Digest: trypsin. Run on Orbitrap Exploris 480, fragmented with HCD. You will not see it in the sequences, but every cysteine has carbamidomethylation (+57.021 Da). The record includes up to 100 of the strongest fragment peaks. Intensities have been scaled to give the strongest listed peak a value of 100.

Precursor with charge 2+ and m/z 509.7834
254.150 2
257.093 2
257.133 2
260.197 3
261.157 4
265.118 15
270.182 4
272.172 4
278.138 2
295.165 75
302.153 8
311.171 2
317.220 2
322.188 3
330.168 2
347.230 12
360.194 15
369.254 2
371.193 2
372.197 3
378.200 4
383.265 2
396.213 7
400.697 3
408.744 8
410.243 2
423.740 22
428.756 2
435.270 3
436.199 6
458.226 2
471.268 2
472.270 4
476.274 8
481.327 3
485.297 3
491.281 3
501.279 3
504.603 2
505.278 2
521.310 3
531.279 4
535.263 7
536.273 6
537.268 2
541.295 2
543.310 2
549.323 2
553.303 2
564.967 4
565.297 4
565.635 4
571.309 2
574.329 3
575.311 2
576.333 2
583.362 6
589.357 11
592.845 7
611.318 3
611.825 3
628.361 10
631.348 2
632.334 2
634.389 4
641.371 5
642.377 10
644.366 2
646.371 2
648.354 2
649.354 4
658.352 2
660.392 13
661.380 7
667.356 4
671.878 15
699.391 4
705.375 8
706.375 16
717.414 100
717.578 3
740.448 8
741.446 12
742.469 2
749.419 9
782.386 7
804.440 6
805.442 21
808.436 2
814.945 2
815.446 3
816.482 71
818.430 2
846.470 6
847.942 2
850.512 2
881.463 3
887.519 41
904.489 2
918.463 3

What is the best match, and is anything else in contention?
MAVGALESLK
Confidence: firm

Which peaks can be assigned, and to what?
{"260.197": "y2", "302.153": "b3", "322.188": "y6-17^2", "330.168": "LES internal", "347.230": "y3", "371.193": "GALE internal", "408.744": "y8^2", "476.274": "y4", "589.357": "y5", "642.377": "y6-18", "660.392": "y6", "717.414": "y7", "816.482": "y8", "887.519": "y9"}
Another precursor seems to contribute: LVVGLVGM(ox)GR, charge 2, m/z 508.80; its peaks: y4 436.199, y5 535.263, y6 648.354, y7 705.375, y8 804.440